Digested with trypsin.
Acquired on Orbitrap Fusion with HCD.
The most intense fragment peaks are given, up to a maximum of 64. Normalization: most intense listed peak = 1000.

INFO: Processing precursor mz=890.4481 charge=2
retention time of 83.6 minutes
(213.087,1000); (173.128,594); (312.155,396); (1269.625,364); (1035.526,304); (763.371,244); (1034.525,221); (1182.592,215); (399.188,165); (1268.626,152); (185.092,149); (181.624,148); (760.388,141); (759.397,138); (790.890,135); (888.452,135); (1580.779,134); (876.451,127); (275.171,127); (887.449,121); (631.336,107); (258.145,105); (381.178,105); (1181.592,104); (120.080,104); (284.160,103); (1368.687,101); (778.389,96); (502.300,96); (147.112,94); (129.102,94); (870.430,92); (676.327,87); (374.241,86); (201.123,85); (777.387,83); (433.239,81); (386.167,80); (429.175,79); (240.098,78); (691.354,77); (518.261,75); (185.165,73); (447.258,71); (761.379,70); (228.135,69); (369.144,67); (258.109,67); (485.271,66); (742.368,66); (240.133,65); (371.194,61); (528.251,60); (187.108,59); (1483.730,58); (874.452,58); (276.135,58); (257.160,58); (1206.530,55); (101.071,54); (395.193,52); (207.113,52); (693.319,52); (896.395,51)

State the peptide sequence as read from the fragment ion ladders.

Taking the precursor at m/z 890.4481 with its charge of 2+, we get a neutral mass of 1778.882 Da.

y ladder as read from the C-terminus, with water plus a proton (19.018) as the base:
y1 147.112: +128.094 = K
y2 275.171: +128.059 = Q
y3 374.241: +99.070 = V
y4 502.300: +128.059 = Q
y5 631.336: +129.036 = E
y6 759.397: +128.061 = Q
y7 887.449: +128.052 = Q
y8 1034.525: +147.076 = F
y9 1181.592: +147.067 = F
y10 1268.626: +87.034 = S
MH+ exceeds the last y ion by 511.26, corresponding to residues not identified by this step

Reading, N- to C-terminus: {511.26}SFFQQEQVQK (unresolved stretches are given as masses).

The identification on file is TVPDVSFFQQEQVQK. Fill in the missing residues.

511.26: TVPDV, 511.264 by calculation
The peptide's calculated mass is 1778.884 Da.

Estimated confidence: 0.99
Interpreted peaks:
147.11  y1+
275.17  y2+
374.24  y3+
502.30  y4+
631.34  y5+
759.40  y6+
887.45  y7+
1034.53  y8+
1181.59  y9+
1268.63  y10+
201.12  b2+
129.10  y1-H2O+
257.16  y2-H2O+
258.15  y2-NH3+
485.27  y4-NH3+
742.37  y6-NH3+
870.43  y7-NH3+
395.19  b4-H2O+
173.13  a2+
312.16  internal VPD
386.17  internal QQE
399.19  internal PDVS
693.32  internal PDVSFF
101.07  immonium Q
120.08  immonium F
888.45  y7+ isotope